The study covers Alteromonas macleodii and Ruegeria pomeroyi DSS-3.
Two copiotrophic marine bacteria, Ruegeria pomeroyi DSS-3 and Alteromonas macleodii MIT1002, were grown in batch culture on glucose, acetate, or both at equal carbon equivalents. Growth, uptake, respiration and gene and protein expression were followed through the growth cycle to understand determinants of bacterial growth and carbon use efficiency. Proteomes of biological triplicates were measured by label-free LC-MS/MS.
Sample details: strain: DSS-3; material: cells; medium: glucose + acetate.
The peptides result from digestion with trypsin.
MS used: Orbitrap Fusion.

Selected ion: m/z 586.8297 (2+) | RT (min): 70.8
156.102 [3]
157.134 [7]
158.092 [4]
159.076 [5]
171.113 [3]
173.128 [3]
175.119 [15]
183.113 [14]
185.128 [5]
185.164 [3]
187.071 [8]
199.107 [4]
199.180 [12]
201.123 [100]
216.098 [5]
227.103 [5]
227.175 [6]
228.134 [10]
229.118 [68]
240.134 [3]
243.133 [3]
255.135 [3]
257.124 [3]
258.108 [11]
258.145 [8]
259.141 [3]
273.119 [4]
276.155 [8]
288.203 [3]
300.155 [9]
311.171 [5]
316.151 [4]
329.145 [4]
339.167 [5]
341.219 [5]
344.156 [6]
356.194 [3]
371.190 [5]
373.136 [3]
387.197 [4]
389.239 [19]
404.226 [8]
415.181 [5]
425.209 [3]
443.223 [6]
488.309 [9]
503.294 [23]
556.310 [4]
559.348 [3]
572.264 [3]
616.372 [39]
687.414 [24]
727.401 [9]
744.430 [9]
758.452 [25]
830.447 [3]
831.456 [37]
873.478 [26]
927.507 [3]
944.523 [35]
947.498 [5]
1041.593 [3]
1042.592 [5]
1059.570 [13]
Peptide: IDISQGAVLEK, 0.50 / IDLSQGAVLEK, 0.50
Annotated peaks (top candidate): [(171.113, "int. AV"), (201.123, "a2+"), (216.098, "int. SQ"), (228.134, "int. GAV"), (229.118, "b2+"), (243.133, "int. LE"), (257.124, "int. QGA"), (258.145, "y2-H2O+"), (273.119, "int. SQG"), (276.155, "y2+"), (316.151, "int. DIS"), (341.219, "int. GAVL"), (344.156, "int. SQGA"), (356.194, "int. QGAV"), (389.239, "y3+"), (488.309, "y4+"), (559.348, "y5+"), (616.372, "y6+"), (727.401, "y7-NH3+"), (744.430, "y7+"), (831.456, "y8+"), (927.507, "y9-NH3+"), (1059.570, "y10+")]
Apparently also in the isolation window: DLADAAIVQTR, charge 2, m/z 586.82; its peaks: y1+ 175.119, b3+ 300.155, y3+ 404.226, b4+ 415.181, y4+ 503.294, y6+ 687.414, y7+ 758.452, y8+ 873.478